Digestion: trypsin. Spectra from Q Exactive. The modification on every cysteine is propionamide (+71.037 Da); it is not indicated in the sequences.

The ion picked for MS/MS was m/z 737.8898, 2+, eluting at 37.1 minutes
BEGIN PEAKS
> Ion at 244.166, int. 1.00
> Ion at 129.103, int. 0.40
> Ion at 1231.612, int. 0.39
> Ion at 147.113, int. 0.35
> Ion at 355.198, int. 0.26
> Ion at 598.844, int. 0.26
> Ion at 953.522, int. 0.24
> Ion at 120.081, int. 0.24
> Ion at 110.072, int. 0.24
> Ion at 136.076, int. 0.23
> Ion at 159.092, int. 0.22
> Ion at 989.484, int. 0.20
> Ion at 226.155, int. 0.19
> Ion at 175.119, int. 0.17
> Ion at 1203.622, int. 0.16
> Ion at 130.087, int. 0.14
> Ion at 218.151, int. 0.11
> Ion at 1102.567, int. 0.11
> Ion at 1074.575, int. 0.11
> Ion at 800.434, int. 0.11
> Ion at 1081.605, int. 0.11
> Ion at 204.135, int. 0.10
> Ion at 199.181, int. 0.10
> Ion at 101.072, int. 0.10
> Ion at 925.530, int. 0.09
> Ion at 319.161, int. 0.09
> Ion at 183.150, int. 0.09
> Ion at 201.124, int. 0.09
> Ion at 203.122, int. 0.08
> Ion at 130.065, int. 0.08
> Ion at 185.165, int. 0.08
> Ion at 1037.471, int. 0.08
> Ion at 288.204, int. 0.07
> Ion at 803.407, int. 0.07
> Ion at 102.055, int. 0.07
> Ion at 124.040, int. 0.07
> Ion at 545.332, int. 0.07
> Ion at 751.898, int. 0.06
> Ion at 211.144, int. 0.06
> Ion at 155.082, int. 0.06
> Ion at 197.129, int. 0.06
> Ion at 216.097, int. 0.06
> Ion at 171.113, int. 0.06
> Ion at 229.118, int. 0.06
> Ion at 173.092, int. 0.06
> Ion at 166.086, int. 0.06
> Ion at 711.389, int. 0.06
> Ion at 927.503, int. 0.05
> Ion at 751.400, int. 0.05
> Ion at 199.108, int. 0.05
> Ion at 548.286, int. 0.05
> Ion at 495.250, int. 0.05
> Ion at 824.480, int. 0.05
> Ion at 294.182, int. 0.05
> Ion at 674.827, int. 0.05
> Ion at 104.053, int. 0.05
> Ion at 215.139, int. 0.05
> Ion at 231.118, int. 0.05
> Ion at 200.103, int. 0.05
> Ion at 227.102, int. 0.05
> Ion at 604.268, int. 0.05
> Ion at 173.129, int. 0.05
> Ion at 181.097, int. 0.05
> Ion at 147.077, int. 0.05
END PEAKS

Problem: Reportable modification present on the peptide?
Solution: None to report.

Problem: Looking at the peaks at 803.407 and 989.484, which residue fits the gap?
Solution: Gap of 186.077 observed, consistent with residue mass 186.079 for tryptophan (W).

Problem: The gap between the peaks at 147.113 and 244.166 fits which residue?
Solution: A residue mass of 97.053, that of proline (P), matches the observed gap of 97.053.

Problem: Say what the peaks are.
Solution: 147.11 -> y1, 244.17 -> y2, 927.50 -> y8, 598.84 -> y10 2+, 548.29 -> b4, 803.41 -> b7, 989.48 -> b8, 495.25 -> b8 2+, 1102.57 -> b9, 1231.61 -> b10, 129.10 -> y1-H2O, 130.09 -> y1-NH3, 226.16 -> y2-H2O, 355.20 -> y3-H2O, 1074.58 -> a9, 1203.62 -> a10, 199.11 -> internal-EP-CO, 201.12 -> internal-DL-CO, 227.10 -> internal-EP, 229.12 -> internal-DL, 102.06 -> imm E, 136.08 -> imm Y, 159.09 -> imm W

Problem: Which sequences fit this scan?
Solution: YDLRPSAWIEPK
How sure: 99%
Not ruled out: none found

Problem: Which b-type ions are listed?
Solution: b4, b7, b8, b9 and b10.

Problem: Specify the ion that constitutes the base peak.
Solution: The peak at m/z 244.166 is assigned to y2, which represents the last 2 residues (PK), charge 1+.